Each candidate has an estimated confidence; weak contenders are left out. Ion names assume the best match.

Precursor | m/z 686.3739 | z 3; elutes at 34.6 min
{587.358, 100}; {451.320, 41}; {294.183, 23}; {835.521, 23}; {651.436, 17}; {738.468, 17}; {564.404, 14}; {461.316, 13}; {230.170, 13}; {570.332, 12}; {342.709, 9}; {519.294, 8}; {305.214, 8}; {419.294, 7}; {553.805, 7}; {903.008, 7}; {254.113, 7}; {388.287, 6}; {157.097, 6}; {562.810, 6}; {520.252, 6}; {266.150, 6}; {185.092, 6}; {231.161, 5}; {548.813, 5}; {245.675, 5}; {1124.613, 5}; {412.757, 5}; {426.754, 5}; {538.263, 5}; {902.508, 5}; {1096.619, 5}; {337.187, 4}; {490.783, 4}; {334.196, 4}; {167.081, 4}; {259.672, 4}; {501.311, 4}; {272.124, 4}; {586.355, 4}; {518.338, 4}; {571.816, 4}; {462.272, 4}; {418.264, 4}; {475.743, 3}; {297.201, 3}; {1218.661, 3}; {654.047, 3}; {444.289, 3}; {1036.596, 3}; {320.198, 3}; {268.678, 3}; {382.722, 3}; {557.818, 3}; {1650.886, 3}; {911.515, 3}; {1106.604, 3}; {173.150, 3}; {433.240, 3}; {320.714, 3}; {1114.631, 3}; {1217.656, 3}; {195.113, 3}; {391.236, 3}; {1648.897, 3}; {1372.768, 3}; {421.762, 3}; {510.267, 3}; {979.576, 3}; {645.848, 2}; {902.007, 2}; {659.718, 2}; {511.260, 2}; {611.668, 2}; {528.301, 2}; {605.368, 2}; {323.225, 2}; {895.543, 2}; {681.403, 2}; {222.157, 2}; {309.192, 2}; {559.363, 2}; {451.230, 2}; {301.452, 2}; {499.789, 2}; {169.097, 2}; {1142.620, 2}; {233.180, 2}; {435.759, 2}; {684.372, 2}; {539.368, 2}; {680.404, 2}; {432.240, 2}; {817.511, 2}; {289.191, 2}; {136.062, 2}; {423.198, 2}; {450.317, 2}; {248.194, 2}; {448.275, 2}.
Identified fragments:
451.320 y1
564.404 y2
651.436 y3
738.468 y4
835.521 y5
418.264 y5²⁺
979.576 y7
1036.596 y8
1372.768 y12
461.316 b1
231.161 b1²⁺
518.338 b2
259.672 b2²⁺
475.743 b6²⁺
511.260 b7²⁺
817.511 y5-H2O
501.311 b2-NH3
587.358 b3-H3PO4
294.183 b3-H3PO4²⁺
342.709 b4-H3PO4²⁺
391.236 b5-H3PO4²⁺
426.754 b6-H3PO4²⁺
462.272 b7-H3PO4²⁺
490.783 b8-H3PO4²⁺
519.294 b9-H3PO4²⁺
1124.613 b10-H3PO4
562.810 b10-H3PO4²⁺
157.097 internal SP-CO
167.081 internal SP-H2O
169.097 internal PA
185.092 internal SP
195.113 internal PP
254.113 internal SPS-H2O
266.150 internal PPA
272.124 internal SPS
337.187 internal PPAA
451.230 internal PPAAGG
305.214 whole tag
ID: (+304.21)-RGS(+79.97)PPAAGGSPSSLK(+304.21) (99%)
Molecular formula: C73[13C]14H148N21[15N]4O29P
Calculated monoisotopic mass: 2056.0963 Da
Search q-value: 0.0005
Protein: Krueppel-like factor 3 (Klf3, Q60980)
Protein's organism: Mus musculus
Precursor neutral mass: 2056.100 Da
Stretches of unproven order: P4-A6, G9-S10

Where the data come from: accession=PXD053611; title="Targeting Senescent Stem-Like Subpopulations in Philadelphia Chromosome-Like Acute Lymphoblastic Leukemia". Sample source (organism): Mus musculus. Sample conditions: run type: fraction series; material: leukemia cells from xenograft; health: CRLF2-rearranged Ph-like B-cell acute lymphoblastic leukemia; treatment: ruxolitinib in vivo; extract: TiO2 phosphopeptide enrichment; mixed channels: ruxolitinib 0, 3, 7, 28, 56 days in two xenograft models; fraction: 2. The enzyme used for digestion was trypsin. How were the spectra acquired? On Q Exactive HF, using HCD.